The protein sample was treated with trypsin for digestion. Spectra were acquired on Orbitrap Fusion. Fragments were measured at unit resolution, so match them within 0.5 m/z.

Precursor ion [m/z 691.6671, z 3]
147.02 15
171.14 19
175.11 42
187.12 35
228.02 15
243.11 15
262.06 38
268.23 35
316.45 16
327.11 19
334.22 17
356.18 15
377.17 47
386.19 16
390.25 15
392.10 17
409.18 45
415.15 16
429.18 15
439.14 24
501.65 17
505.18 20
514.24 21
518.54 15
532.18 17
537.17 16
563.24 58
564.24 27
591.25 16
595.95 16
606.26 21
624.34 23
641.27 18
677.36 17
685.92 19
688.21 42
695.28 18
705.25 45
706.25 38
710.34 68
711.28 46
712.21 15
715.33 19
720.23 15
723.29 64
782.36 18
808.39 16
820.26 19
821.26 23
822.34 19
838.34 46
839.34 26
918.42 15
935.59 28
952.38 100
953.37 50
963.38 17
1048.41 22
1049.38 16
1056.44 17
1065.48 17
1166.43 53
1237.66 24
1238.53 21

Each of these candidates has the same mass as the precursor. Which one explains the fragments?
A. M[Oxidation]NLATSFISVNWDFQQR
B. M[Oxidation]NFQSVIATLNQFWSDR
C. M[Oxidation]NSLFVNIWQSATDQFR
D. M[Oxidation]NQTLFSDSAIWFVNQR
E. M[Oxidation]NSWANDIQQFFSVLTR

B; M[Oxidation]NFQSVIATLNQFWSDR.

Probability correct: 99%
Ions assigned:
  175.11 y1
  262.06 b2
  377.17 y3
  392.10 b3-NH3
  409.18 b3
  537.17 b4
  563.24 y4
  564.24 y4 iso1
  606.26 b5-H2O
  624.34 b5
  685.92 precursor-H2O³⁺
  695.28 a6
  705.25 b6-H2O
  710.34 y5
  723.29 b6
  808.39 a7
  838.34 y6
  839.34 y6 iso1
  952.38 y7
  953.37 y7 iso1
  963.38 y16²⁺
  1065.48 y8
  1166.43 y9
  1237.66 y10
  1238.53 y10 iso1